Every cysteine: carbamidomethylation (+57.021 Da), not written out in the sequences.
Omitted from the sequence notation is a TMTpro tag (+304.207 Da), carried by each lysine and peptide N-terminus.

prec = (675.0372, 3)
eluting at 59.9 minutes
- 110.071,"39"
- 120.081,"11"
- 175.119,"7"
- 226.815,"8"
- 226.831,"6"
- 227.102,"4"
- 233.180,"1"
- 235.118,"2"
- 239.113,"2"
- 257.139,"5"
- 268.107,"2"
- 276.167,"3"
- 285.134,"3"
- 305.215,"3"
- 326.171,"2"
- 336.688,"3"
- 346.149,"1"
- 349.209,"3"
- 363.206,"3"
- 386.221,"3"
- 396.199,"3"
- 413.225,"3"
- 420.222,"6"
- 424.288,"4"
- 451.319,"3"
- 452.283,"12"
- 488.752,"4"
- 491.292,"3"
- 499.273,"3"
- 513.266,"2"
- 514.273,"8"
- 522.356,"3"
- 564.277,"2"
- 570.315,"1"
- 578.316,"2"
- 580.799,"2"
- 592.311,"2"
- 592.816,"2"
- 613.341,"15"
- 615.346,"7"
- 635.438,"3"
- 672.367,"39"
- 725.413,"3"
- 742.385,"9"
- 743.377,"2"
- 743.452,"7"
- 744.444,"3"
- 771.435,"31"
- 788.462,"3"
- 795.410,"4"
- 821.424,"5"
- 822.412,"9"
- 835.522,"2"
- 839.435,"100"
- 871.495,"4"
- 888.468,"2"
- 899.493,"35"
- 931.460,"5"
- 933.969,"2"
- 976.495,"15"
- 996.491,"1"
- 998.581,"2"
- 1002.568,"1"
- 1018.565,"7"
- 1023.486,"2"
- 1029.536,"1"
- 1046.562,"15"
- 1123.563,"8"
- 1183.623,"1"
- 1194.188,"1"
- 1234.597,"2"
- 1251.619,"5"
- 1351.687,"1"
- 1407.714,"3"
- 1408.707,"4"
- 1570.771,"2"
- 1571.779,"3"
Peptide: WPHYHYAELAK (probable, 90%)
Modified residues: only the fixed ones
Formula: C85[13C]14H141N19[15N]4O22
Theoretical neutral mass: 2022.0973 Da
Precursor error: -3.7 ppm
Bonds covered: 8 of 10
Observed mass: 2022.090 Da
Fragment matches: 110.07 (Imm-H), 305.22 (intact tag), 363.21 (b3++), 451.32 (y1), 491.29 (b1), 513.27 (b5++), 522.36 (y2), 635.44 (y3), 835.52 (y5), 888.47 (b4), 998.58 (y6)
Probably co-isolated: FYGVQFHPEVTHTR (3+, m/z 674.69): 175.12 (y1), 276.17 (y2), 413.23 (y3), 514.27 (y4), 613.34 (y5), 615.35 (b2), 672.37 (b3), 742.39 (y6), 771.44 (b4), 839.44 (y7), 899.49 (b5), 976.50 (y8), 1046.56 (b6), 1123.56 (y9), 1183.62 (b7), 1251.62 (y10), 1407.71 (y12), 1570.77 (y13)

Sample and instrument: The proteins had been digested by trypsin. Measured on Orbitrap Fusion Lumos.